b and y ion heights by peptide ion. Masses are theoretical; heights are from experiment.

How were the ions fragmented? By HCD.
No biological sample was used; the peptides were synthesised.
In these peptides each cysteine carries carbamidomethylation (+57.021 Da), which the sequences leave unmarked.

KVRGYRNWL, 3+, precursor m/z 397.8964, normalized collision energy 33
• 132.102 / 5229 y1+
• 318.181 / 124 y2+
• 380.732 / 472 b6++
• 437.754 / 1437 b7++
• 441.293 / 193 b4+
• 482.759 / 980 y7++
• 530.794 / 172 b8++
• 532.293 / 10000 y8++
• 588.325 / 277 y4+
• 604.357 / 194 b5+
• 808.410 / 908 y6+

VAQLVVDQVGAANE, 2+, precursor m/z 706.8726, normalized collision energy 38
• 148.060 / 1853 y1+
• 171.113 / 2025 b2+
• 262.103 / 4019 y2+
• 299.171 / 10000 b3+
• 333.140 / 778 y3+
• 404.178 / 212 y4+
• 412.255 / 6274 b4+
• 461.199 / 328 y5+
• 511.324 / 3657 b5+
• 560.267 / 344 y6+
• 610.392 / 1072 b6+
• 688.326 / 74 y7+
• 725.419 / 475 b7+
• 853.478 / 1146 b8+
• 952.546 / 178 b9+
• 1009.568 / 202 b10+

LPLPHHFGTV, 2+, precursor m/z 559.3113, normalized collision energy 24
• 118.086 / 160 y1+
• 211.144 / 4543 b2+
• 219.134 / 550 y2+
• 276.155 / 241 y3+
• 324.228 / 2830 b3+
• 348.203 / 221 b6++
• 349.174 / 77 y6++
• 397.701 / 1077 y7++
• 421.281 / 132 b4+
• 421.737 / 535 b7++
• 423.224 / 453 y4+
• 450.248 / 579 b8++
• 454.243 / 1909 y8++
• 500.772 / 2583 b9++
• 502.769 / 10000 y9++
• 558.340 / 496 b5+
• 560.283 / 1315 y5+
• 695.399 / 1238 b6+
• 697.342 / 626 y6+
• 794.394 / 9365 y7+
• 842.467 / 526 b7+
• 899.489 / 566 b8+
• 907.478 / 2729 y8+
• 1000.536 / 157 b9+
• 1004.531 / 1210 y9+

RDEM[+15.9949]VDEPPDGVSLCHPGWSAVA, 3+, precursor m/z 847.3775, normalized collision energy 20
• 189.123 / 3020 y2+
• 260.160 / 440 y3+
• 347.193 / 348 y4+
• 381.658 / 228 b6++
• 446.179 / 350 b7++
• 494.706 / 484 b8++
• 549.263 / 296 y10++
• 592.779 / 598 y11++
• 600.745 / 237 b10++
• 629.256 / 2112 b11++
• 647.282 / 846 b5+
• 678.790 / 2208 b12++
• 722.306 / 2549 b13++
• 762.309 / 1427 b6+
• 778.849 / 377 b14++
• 824.405 / 978 y8+
• 825.391 / 3762 y16++
• 858.864 / 643 b15++
• 891.351 / 6758 b7+
• 927.393 / 674 b16++
• 984.436 / 1377 y9+
• 988.404 / 338 b8+
• 996.960 / 231 y19++
• 1097.470 / 2311 b19++
• 1140.986 / 978 b20++
• 1176.505 / 10000 b21++
• 1184.552 / 1705 y11+
• 1200.484 / 765 b10+
• 1226.039 / 261 b22++
• 1257.505 / 798 b11+
• 1340.642 / 271 y13+
• 1356.574 / 763 b12+

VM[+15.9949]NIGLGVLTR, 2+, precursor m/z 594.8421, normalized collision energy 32
• 175.119 / 576 y1+
• 247.111 / 3782 b2+
• 276.167 / 417 y2+
• 361.154 / 3137 b3+
• 389.251 / 778 y3+
• 474.238 / 599 b4+
• 488.319 / 263 y4+
• 531.260 / 100 b5+
• 545.341 / 2754 y5+
• 644.344 / 70 b6+
• 658.425 / 1058 y6+
• 701.365 / 80 b7+
• 715.446 / 10000 y7+
• 800.433 / 27 b8+
• 828.530 / 1759 y8+
• 942.573 / 6387 y9+
• 1089.609 / 135 y10+